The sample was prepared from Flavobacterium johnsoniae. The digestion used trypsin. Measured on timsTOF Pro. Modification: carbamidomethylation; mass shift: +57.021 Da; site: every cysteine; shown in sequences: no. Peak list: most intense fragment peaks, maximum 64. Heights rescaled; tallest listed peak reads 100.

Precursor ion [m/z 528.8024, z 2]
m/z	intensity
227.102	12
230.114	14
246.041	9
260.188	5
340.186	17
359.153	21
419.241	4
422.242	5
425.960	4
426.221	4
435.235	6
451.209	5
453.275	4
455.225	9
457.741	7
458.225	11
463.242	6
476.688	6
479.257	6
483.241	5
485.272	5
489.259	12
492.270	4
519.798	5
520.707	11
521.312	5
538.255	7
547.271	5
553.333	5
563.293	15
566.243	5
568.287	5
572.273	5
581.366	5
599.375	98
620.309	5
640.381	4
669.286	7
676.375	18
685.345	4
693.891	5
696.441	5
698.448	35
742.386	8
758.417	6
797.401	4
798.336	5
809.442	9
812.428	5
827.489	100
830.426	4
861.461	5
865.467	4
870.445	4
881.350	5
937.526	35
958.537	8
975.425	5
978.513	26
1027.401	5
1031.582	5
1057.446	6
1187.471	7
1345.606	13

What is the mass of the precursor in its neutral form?
Multiplying (m/z − 1.00728) by 2 gives a neutral mass of 1055.590 Da.

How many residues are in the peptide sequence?
Peptide length = 9 residues.

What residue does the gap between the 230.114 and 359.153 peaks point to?
The step is 129.039; glutamate (E) has residue mass 129.043 and matches it.

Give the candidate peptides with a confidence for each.
TQEVPEIIK
Confidence in the match: firm

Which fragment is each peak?
227.10 internal-PE, 230.11 b2, 340.19 internal-PEI, 359.15 b3, 458.23 b4, 519.80 precursor-18^2+, 538.26 b5-17, 581.37 y5-18, 599.38 y5, 698.45 y6, 797.40 b7, 827.49 y7, 937.53 y8-18

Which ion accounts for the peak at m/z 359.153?
m/z 359.153 is due to b3, that is, the first 3 residues (TQE), charge 1+.

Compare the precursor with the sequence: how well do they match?
Calc. m/z 528.8004, error +3.8 ppm.

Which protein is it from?
3-oxoacyl-(Acyl-carrier-protein) synthase-like protein (Fjoh_1087, A5FKZ7), residues 315 to 323.